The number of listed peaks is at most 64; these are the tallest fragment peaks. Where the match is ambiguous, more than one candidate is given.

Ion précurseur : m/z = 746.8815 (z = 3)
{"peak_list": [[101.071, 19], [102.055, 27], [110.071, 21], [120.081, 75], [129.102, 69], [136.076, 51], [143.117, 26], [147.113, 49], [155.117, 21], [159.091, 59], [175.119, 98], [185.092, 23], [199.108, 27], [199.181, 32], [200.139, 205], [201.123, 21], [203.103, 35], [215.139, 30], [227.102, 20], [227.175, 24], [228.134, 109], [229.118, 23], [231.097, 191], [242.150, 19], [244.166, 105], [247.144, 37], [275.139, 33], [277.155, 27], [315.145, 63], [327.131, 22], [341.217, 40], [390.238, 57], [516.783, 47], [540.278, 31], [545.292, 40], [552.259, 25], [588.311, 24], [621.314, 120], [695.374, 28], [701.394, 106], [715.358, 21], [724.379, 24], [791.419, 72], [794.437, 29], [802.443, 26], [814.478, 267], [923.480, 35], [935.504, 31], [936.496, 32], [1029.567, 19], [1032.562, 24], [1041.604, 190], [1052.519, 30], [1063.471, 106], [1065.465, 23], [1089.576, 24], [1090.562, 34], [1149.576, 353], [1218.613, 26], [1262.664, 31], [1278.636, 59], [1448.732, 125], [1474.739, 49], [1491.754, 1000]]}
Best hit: unassigned

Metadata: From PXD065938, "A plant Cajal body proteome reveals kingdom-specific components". The analysed material came from Nicotiana benthamiana. Experimental condition: material: leaf nuclear fractions and isolated Cajal bodies; extract: fluorescence-activated sorted nuclei and particles, crosslink reversed; method: label-free, Orbitrap Exploris 480, top20 HCD; pooled peak list. Protease for the digest: trypsin. Where isotope peaks gave a fragment's charge, it was converted to its singly charged m/z.